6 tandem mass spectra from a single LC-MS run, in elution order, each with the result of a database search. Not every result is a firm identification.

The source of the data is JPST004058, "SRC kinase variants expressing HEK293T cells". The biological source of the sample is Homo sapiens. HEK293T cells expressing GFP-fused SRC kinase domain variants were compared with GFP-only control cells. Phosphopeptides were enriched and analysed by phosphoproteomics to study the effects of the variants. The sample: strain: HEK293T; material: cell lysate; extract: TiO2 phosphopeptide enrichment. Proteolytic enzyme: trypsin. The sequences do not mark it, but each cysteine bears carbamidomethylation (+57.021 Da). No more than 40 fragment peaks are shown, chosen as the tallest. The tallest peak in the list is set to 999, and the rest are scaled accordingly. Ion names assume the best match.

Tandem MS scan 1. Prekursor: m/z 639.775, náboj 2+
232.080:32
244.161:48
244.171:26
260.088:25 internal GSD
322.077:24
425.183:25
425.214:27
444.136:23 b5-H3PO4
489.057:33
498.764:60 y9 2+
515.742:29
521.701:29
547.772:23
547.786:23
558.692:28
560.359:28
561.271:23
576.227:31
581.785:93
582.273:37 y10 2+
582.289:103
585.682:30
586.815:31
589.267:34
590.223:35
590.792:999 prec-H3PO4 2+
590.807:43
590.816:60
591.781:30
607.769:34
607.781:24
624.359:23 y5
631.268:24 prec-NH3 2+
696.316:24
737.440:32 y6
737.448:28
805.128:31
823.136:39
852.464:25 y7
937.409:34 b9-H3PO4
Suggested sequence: DS[Phospho]GSDLSHRPK, moderate, 80%; or DSGS[Phospho]DLSHRPK, very low, 10%
The fragments leave the site open.
Protein match: Histone acetyltransferase KAT7 (KAT7, O95251) | Position in protein: 161-171 | Species: Homo sapiens

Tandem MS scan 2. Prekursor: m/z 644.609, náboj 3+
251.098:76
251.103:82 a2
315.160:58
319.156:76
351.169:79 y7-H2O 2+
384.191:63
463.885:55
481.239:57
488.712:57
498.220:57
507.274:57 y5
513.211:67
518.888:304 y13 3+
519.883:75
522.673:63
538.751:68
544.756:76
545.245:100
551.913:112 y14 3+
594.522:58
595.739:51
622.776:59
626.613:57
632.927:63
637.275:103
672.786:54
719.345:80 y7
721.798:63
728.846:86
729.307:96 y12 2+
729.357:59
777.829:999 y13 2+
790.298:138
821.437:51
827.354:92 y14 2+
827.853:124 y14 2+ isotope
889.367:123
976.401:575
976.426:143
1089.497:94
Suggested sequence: DYVPDSY[Phospho]RHPDAFGGR, moderate, 80%; or DYVPDS[Phospho]YRHPDAFGGR, very low, 10%
The fragments leave the site open.
Protein match: Protein PRRC2B (PRRC2B, Q5JSZ5) | Position in protein: 1254-1269 | Species: Homo sapiens

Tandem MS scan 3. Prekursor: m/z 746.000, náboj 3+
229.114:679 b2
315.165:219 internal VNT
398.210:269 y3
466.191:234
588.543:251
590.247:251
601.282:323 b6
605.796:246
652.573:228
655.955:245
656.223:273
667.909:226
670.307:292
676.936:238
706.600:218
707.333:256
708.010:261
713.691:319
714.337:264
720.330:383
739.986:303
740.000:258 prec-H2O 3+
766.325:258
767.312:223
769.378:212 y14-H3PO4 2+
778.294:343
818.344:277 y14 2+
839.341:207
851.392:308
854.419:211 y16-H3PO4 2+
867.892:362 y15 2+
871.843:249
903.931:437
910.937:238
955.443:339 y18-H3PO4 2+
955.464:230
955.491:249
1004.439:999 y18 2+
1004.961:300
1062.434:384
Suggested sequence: LDSDAVNTIESQSVS[Phospho]PDHNK, moderate, 70%; or LDSDAVNTIESQS[Phospho]VSPDHNK, very low, 10%; or LDSDAVNTIES[Phospho]QSVSPDHNK, very low, 10%
The fragments leave the site open.
Protein match: tRNA dimethylallyltransferase (TRIT1, Q9H3H1) | Position in protein: 429-448 | Species: Homo sapiens

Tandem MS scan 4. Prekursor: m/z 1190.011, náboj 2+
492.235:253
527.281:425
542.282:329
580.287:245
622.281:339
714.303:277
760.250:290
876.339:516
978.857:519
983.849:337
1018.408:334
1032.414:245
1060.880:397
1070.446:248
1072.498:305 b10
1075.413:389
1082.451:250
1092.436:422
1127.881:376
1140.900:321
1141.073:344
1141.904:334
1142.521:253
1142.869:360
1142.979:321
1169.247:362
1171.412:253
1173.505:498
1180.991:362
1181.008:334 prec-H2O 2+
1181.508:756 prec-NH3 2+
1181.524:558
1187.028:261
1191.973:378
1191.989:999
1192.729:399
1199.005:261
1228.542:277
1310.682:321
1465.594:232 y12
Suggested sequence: QITAQAWDGTTDYQVEETS[Phospho]R, very low, 20%; or QITAQAWDGTTDY[Phospho]QVEETSR, very low, 20%; or QITAQAWDGTTDYQVEET[Phospho]SR, very low, 10%; or something else, low, 50%
The fragments leave the site open.

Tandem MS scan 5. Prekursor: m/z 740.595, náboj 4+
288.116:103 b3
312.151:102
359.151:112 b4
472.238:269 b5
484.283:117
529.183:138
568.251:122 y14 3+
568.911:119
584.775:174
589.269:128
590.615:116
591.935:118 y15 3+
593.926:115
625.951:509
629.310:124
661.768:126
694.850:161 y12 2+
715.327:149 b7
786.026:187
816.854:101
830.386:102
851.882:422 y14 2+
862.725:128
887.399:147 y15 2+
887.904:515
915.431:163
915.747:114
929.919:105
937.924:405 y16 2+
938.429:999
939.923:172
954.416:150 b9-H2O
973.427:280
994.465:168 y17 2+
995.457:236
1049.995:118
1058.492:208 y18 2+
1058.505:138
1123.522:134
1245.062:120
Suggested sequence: SEAALDQEQITAAY[Phospho]SVEHNQLEAHPK, high, 90%
Mods: phosphorylation on Y14 | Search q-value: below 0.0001 | Protein match: Protein PRRC2C (PRRC2C, Q9Y520) | Position in protein: 834-859 | Species: Homo sapiens | Stretches of unproven order: S1-A3, D6-Q7, A13-Y14, S15-K26

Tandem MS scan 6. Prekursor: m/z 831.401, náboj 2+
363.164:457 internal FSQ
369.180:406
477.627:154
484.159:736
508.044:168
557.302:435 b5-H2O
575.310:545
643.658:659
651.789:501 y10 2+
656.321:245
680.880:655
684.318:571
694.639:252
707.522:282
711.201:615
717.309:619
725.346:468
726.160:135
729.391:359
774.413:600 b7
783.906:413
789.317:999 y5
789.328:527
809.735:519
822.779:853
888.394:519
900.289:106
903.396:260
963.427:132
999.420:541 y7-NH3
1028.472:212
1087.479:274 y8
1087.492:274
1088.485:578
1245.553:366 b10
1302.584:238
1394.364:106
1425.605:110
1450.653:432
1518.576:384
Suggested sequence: VLFSQAQVY[Phospho]ELER, high, 90%
Mods: phosphorylation on Y9 | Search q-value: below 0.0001 | Stretches of unproven order: V1-F3, S4-Q5, A6-Q7, Y9-E10, L11-R13